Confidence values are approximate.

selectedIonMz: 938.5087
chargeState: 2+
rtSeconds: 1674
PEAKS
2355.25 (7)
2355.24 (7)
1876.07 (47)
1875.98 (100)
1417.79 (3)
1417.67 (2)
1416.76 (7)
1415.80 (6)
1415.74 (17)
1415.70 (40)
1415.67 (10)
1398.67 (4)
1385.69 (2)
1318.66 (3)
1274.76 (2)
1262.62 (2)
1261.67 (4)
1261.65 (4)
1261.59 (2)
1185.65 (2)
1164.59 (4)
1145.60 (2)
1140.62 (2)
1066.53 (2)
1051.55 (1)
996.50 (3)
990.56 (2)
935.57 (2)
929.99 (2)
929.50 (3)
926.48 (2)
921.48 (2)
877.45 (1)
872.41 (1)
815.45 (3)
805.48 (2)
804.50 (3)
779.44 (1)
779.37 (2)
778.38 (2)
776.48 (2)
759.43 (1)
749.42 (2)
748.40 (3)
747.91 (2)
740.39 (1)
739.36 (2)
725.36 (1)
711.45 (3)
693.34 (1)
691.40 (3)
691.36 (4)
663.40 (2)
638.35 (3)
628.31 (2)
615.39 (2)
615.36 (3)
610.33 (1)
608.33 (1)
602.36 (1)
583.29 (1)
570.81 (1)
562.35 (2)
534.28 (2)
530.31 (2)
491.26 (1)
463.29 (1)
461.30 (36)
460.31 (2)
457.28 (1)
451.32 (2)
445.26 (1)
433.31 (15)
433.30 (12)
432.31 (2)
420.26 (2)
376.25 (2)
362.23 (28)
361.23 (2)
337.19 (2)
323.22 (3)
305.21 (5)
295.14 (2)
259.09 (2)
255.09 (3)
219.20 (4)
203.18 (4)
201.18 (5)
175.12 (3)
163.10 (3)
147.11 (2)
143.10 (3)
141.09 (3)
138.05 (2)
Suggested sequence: (itraq8)-GVPGPPAAFSPAGSFGR, almost certain, 99%
Mods: an iTRAQ 8-plex tag on the N-terminus | Molecular formula: C79[13C]7H130N23[15N]O23 | Matched intensity: 31% | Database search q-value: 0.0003 | Stretches of unproven order: A8-F9, P11-G16
What each peak is: y1 175.12; whole tag 305.21; b1 362.23; a2 433.31; b2 461.30; PGPPAA internal 491.26; y11^2 534.28; y7 691.36; y8 778.38; precursor-18^2 929.50; precursor-17^2 929.99; y10 996.50; y12 1164.59; b10 1185.65; y13 1261.65; y14 1318.66; y15-17 1398.67; y15 1415.70

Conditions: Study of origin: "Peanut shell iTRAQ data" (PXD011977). Source organism: Arachis hypogaea. Sample conditions: run type: fraction series; material: shell; extract: high-pH reversed-phase peptide fraction; itraq channels: mixed treatment conditions. Digested with trypsin. The spectra were recorded on TripleTOF 5600.